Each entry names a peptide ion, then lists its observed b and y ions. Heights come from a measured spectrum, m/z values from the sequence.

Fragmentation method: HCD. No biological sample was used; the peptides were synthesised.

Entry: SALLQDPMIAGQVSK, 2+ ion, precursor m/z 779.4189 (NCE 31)
147.113/32 y1
159.076/147 b2
234.145/82 y2
272.160/826 b3
333.213/57 y3
385.245/164 b4
461.272/37 y4
465.758/46 y9++
513.303/30 b5
518.293/166 y5
523.271/9 y10++
587.300/7 y11++
589.330/287 y6
628.330/53 b6
702.414/99 y7
833.455/44 y8
856.423/7 b8
930.508/999 y9
969.507/6 b9
1045.535/532 y10
1173.593/259 y11
1286.677/105 y12

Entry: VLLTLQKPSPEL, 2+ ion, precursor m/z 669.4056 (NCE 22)
132.102/26 y1
213.160/909 b2
326.244/439 b3
358.197/397 y3
427.292/393 b4
445.229/19 y4
456.263/63 y8++
506.787/64 y9++
540.376/339 b5
542.282/355 y5
563.329/962 y10++
603.858/352 b11++
619.871/158 y11++
668.434/248 b6
670.377/500 y6
796.529/171 b7
798.436/936 y7
911.520/576 y8
980.614/319 b9
1012.567/999 y9
1125.651/660 y10
1206.709/34 b11
1238.735/21 y11

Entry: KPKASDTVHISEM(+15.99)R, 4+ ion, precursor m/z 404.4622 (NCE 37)
175.119/714 y1
226.155/672 b2
322.154/299 y2
354.250/36 b3
394.690/389 y6++
425.287/34 b4
444.224/63 y7++
451.197/151 y3
538.229/999 y4
552.261/68 y9++
595.777/78 y10++
627.346/51 b6
631.296/97 y11++
651.313/476 y5
695.343/60 y12++
728.394/96 b7
788.372/265 y6
827.462/182 b8
887.440/57 y7

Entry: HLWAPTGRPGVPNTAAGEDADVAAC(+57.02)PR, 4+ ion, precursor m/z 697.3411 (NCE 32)
175.119/65 y1
251.150/578 b2
272.172/171 y2
337.176/22 y6++
432.202/228 y3
437.230/169 b3
460.248/42 b8++
495.597/66 b14+++
503.239/528 y4
508.267/218 b4
519.276/16 b15+++
537.286/15 b10++
542.955/20 b16+++
561.962/12 b17+++
574.277/999 y5
586.820/425 b11++
673.345/332 y6
692.368/194 b13++
705.340/33 b21+++
706.367/22 b6
742.891/203 b14++
778.410/327 b15++
788.372/353 y7
813.929/258 b16++
842.439/146 b17++
859.409/161 y8
906.961/85 b18++
919.490/30 b8
964.474/119 b19++
974.436/151 y9
999.993/36 b20++
1057.506/265 b21++
1103.479/32 y10
1160.500/102 y11
1172.632/51 b11
1231.537/65 y12

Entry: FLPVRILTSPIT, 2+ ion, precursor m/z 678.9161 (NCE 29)
120.066/189 y1
261.160/612 b2
330.202/929 y3
358.213/28 b3
363.737/3 b6++
417.234/251 y4
420.279/15 b7++
470.803/15 b8++
514.319/66 b9++
518.282/46 y5
548.840/400 y10++
562.845/122 b10++
605.382/44 y11++
613.382/53 b5
619.387/22 b11++
631.366/11 y6
726.466/45 b6
744.450/10 y7
839.550/204 b7
900.551/46 y8
940.598/182 b8
999.620/89 y9
1027.630/562 b9
1096.672/999 y10
1124.683/8 b10
1209.757/30 y11
1237.767/70 b11

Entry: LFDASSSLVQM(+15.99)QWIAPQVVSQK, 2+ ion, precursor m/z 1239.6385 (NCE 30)
147.113/40 y1
362.203/488 y3
376.187/99 b3
461.272/233 y4
534.256/46 b5
560.340/114 y5
688.399/45 y6
785.452/999 y7
821.404/46 b8
856.489/789 y8
969.573/150 y9
1048.531/39 b10
1155.652/135 y10
1558.805/43 y13

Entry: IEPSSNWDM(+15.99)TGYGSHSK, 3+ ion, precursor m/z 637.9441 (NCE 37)
147.113/337 y1
234.145/446 y2
243.134/999 b2
371.204/343 y3
458.236/220 y4
515.257/643 y5
678.321/443 y6
735.342/920 y7
835.349/132 y15++
836.390/541 y8
883.360/98 b16++
983.425/178 y9
1098.452/250 y10
1284.531/160 y11
1485.606/118 y13

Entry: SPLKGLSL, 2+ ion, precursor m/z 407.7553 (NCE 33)
132.102/999 y1
185.092/483 b2
219.134/831 y2
298.176/178 b3
298.692/108 b6++
342.208/16 b7++
364.239/994 y7++
389.239/18 y4
426.271/86 b4
483.293/229 b5
517.334/658 y5
596.377/470 b6
630.419/820 y6
683.409/228 b7
727.471/150 y7

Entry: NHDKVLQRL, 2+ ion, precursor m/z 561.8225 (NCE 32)
132.102/161 y1
252.109/648 b2
288.203/89 y2
367.136/149 b3
416.262/185 y3
496.275/171 b8++
504.801/564 y8++
529.346/335 y4
628.414/385 y5
756.509/567 y6
871.536/999 y7